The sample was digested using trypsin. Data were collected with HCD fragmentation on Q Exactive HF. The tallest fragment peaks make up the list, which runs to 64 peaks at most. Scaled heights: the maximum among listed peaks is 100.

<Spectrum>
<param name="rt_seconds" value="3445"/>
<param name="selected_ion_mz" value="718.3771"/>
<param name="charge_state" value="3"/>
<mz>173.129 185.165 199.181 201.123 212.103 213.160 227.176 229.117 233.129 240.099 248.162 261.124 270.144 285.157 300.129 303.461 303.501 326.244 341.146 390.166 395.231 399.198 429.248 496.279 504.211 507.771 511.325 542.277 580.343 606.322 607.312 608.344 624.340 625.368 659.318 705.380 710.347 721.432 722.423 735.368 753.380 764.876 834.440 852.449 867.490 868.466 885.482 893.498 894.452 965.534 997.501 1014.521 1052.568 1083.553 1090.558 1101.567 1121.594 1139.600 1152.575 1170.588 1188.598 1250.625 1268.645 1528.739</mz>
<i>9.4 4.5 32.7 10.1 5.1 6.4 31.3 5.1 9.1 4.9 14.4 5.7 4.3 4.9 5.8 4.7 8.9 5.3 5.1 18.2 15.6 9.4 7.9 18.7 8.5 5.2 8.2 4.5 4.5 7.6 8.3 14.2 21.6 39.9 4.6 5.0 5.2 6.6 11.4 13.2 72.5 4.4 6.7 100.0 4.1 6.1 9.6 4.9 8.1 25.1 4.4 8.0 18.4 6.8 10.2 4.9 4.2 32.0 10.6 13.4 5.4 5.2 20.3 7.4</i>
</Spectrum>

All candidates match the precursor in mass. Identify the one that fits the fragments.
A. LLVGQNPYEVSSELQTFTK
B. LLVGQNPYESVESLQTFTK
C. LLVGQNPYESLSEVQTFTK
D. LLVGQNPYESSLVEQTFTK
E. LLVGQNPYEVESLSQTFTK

Answer: D
How many b and y ions does each candidate match? 15 for A, 17 for B, 18 for C, 20 for D and 15 for E.

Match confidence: very high
Annotated peaks: 173.129 is internal SL-CO, 185.165 is internal LV-CO, 199.181 is a2, 201.123 is internal SL, 212.103 is internal NP, 213.160 is internal LV, 227.176 is b2, 233.129 is internal PY-CO, 248.162 is y2, 261.124 is internal PY, 285.157 is internal VGQ, 300.129 is internal GQN, 326.244 is b3, 390.166 is internal PYE, 395.231 is y3, 399.198 is internal VGQN, 496.279 is y4, 504.211 is internal NPYE, 511.325 is b5, 606.322 is y5-H2O, 607.312 is y5-NH3, 608.344 is b6-NH3, 624.340 is y5, 625.368 is b6, 722.423 is b7, 735.368 is y6-H2O, 753.380 is y6, 764.876 is y13++, 834.440 is y7-H2O, 852.449 is y7, 868.466 is b8-NH3, 885.482 is b8, 965.534 is y8, 997.501 is b9-NH3, 1014.521 is b9, 1052.568 is y9, 1083.553 is b10-H2O, 1101.567 is b10, 1121.594 is y10-H2O, 1139.600 is y10, 1170.588 is b11-H2O, 1188.598 is b11, 1250.625 is y11-H2O, 1268.645 is y11